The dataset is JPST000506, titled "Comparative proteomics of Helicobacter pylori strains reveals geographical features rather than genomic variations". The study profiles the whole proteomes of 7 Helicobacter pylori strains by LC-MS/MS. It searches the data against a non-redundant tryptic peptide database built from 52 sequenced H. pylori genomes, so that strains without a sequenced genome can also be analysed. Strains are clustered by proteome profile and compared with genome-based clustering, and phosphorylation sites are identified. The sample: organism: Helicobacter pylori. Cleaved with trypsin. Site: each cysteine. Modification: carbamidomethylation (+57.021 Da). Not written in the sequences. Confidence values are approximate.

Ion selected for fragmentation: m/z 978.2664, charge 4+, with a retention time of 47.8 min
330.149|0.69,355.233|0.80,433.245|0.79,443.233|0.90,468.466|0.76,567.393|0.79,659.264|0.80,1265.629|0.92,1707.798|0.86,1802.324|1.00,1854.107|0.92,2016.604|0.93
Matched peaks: none
Ranked matches: not identified